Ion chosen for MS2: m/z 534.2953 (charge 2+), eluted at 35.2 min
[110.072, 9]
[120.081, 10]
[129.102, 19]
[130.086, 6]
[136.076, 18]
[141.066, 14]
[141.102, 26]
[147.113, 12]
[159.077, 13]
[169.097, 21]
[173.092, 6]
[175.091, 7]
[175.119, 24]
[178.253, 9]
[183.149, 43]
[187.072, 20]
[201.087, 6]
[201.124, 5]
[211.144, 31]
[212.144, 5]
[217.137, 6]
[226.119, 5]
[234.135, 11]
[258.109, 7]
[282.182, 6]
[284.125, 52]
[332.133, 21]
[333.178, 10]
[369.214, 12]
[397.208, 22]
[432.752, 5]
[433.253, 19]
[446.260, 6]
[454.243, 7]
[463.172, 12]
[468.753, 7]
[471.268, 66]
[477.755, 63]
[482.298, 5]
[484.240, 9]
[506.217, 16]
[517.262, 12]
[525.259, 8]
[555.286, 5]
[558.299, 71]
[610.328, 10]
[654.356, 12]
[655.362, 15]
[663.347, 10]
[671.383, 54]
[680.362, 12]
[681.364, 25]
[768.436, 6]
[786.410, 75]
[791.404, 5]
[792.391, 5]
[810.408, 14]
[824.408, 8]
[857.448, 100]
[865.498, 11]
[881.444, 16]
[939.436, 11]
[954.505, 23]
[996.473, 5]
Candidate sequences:
1. LPADLSPAGAR [99%]
Modifications: none
Chemical formula: C46H78N14O15
Bonds covered: 7 of 10
Observed mass: 1066.576 Da
Peaks accounted for:
[110.072, 9] = n/a
[120.081, 10] = n/a
[129.102, 19] = n/a
[130.086, 6] = n/a
[136.076, 18] = n/a
[141.066, 14] = n/a
[141.102, 26] = internal-PA-CO
[147.113, 12] = n/a
[159.077, 13] = n/a
[169.097, 21] = internal-PA
[173.092, 6] = n/a
[175.091, 7] = n/a
[175.119, 24] = y1
[178.253, 9] = n/a
[183.149, 43] = a2
[187.072, 20] = n/a
[201.087, 6] = n/a
[201.124, 5] = internal-LS
[211.144, 31] = b2
[212.144, 5] = n/a
[217.137, 6] = n/a
[226.119, 5] = internal-PAG
[234.135, 11] = n/a
[258.109, 7] = n/a
[282.182, 6] = b3
[284.125, 52] = internal-PAD
[332.133, 21] = n/a
[333.178, 10] = n/a
[369.214, 12] = a4
[397.208, 22] = b4
[432.752, 5] = n/a
[433.253, 19] = n/a
[446.260, 6] = n/a
[454.243, 7] = y5-NH3
[463.172, 12] = n/a
[468.753, 7] = y10-H2O++
[471.268, 66] = y5
[477.755, 63] = y10++
[482.298, 5] = n/a
[484.240, 9] = internal-PADLS
[506.217, 16] = n/a
[517.262, 12] = n/a
[525.259, 8] = n/a
[555.286, 5] = n/a
[558.299, 71] = y6
[610.328, 10] = n/a
[654.356, 12] = y7-NH3
[655.362, 15] = n/a
[663.347, 10] = n/a
[671.383, 54] = y7
[680.362, 12] = n/a
[681.364, 25] = n/a
[768.436, 6] = n/a
[786.410, 75] = y8
[791.404, 5] = n/a
[792.391, 5] = n/a
[810.408, 14] = n/a
[824.408, 8] = n/a
[857.448, 100] = y9
[865.498, 11] = n/a
[881.444, 16] = n/a
[939.436, 11] = n/a
[954.505, 23] = y10
[996.473, 5] = n/a
Another precursor seems to contribute: ADAEAYLGEK (2+, m/z 533.76): y1 147.113, b2 187.072, b3 258.109, y3 333.178, y4 446.260, y6 680.362

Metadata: In terms of species, the sample is from Moorella thermoacetica ATCC 39073. Sample details: strain: ATCC 39073. Peptides were generated by digestion with trypsin. Spectra from Orbitrap Fusion Lumos, fragmentation method HCD.